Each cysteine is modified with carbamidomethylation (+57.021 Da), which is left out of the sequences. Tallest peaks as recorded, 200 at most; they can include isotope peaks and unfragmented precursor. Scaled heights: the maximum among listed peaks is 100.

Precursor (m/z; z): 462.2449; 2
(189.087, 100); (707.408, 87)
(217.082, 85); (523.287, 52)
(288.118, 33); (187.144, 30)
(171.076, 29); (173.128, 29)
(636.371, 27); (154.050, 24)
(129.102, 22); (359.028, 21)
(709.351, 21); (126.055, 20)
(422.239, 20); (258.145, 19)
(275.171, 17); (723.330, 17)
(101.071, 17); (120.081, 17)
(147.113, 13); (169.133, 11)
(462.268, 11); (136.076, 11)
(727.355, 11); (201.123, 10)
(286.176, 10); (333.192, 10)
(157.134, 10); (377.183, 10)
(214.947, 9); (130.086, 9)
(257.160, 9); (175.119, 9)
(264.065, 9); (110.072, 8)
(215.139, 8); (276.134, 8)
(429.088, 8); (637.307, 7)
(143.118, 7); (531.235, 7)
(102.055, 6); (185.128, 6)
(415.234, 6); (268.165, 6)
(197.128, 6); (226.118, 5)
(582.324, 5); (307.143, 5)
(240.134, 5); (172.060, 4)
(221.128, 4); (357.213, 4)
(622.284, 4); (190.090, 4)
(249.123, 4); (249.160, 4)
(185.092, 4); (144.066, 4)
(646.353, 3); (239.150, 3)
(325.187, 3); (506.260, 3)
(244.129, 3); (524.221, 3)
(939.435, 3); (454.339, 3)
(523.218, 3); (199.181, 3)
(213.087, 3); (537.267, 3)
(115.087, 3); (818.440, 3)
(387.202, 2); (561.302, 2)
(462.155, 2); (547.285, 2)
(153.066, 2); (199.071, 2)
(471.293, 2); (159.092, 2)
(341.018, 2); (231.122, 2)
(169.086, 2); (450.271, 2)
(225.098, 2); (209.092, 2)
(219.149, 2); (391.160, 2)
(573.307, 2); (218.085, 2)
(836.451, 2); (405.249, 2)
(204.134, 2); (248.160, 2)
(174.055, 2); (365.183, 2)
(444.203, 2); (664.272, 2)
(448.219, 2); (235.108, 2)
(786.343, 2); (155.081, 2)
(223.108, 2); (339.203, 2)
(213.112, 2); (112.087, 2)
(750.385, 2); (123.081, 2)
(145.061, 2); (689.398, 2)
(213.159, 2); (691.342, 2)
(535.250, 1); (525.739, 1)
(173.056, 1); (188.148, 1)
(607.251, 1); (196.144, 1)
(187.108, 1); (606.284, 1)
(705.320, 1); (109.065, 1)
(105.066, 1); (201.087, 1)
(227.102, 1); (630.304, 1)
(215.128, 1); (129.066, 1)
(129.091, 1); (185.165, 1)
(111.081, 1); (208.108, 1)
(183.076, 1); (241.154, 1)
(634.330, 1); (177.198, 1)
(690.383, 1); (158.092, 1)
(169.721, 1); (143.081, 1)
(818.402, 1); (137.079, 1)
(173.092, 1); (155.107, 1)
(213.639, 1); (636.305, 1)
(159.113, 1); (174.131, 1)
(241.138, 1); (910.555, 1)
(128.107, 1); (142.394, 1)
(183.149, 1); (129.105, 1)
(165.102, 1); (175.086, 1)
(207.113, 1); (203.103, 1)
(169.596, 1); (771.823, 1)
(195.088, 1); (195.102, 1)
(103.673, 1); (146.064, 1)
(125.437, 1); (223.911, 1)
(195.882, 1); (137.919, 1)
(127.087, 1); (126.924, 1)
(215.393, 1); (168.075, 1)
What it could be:
1. SEAITFQK | 99%
Modified residues: none; Molecular formula: C41H66N10O14; Monoisotopic mass: 922.4760 Da; Precursor error: -0.8 ppm; Cleavages seen: 7 of 7; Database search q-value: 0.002; Protein match: Calpain-2 catalytic subunit (CAPN2, P17655); Taxon: Homo sapiens; Residues the ladder does not order: none
Assignments:
imm. Q: 101.071
imm. E: 102.055
imm. F: 120.081
y1-H2O: 129.102
y1-NH3: 130.086
y1: 147.113
internal AI-CO: 157.134
internal EA-CO: 173.092
internal EA-H2O: 183.076
internal AI: 185.128
internal IT-CO: 187.144
internal IT-CO isotope: 188.148
a2: 189.087
a2 isotope: 190.090
internal IT-H2O: 197.128
b2-H2O: 199.071
internal EA: 201.087
internal IT: 215.139
b2: 217.082
b2 isotope: 218.085
internal TF-CO: 221.128
internal TF: 249.123
y2-H2O: 257.160
y2-NH3: 258.145
internal AIT-H2O: 268.165
y2: 275.171
internal FQ: 276.134
internal AIT: 286.176
b3: 288.118
internal TFQ: 377.183
y3: 422.239
y4-NH3: 506.260
y4: 523.287
y5: 636.371
y6-H2O: 689.398
y6-NH3: 690.383
y6: 707.408
y7-H2O: 818.440
y7: 836.451

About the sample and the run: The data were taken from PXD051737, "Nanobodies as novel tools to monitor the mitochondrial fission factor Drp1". The sample material stems from Homo sapiens. Enzyme: trypsin. Acquisition instrument: Q Exactive HF. These are deconvoluted peaks, so an ion of higher charge, the precursor included, can appear at its 1+ m/z.